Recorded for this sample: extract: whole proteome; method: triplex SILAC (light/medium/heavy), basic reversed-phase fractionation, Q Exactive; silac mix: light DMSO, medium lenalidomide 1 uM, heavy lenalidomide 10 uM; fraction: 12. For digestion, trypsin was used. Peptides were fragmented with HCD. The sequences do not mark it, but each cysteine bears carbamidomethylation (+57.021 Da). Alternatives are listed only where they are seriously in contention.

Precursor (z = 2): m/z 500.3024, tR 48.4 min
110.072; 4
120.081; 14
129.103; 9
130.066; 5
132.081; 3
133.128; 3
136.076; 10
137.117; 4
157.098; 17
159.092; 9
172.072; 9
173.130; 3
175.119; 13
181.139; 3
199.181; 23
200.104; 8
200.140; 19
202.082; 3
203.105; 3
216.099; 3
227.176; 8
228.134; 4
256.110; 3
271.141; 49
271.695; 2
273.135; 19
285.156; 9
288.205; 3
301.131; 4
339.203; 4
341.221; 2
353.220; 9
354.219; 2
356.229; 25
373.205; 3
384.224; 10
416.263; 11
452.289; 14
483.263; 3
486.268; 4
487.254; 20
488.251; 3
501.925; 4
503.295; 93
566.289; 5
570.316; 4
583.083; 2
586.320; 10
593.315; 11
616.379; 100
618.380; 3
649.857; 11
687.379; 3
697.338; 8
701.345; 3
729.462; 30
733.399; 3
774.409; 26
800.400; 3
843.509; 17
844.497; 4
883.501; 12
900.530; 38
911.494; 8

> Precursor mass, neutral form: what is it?
Using (m/z − 1.00728) × 2, the mass is 998.590 Da.

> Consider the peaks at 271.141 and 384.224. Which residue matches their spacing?
Here the gap is 113.083, a match for leucine or isoleucine (L/I) with its residue mass of 113.084.

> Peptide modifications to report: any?
None.

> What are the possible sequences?
VGNLISQIR
Est. probability: 99%
Other possibilities: none found

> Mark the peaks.
175.119 y1; 288.205 y2; 416.263 y3; 503.295 y4; 616.379 y5; 729.462 y6; 843.509 y7; 900.530 y8; 157.098 b2; 271.141 b3; 384.224 b4; 486.268 y4-NH3; 356.229 y6-H2O(2+); 883.501 y8-NH3; 129.103 a2; 172.072 int GN; 199.181 int LI-CO; 200.140 int NL-CO; 216.099 int SQ; 227.176 int LI; 228.134 int NL; 285.156 int GNL; 341.221 int NLI

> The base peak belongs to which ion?
m/z 616.379 is identified as y5, representing the last 5 residues (ISQIR), charge 1+.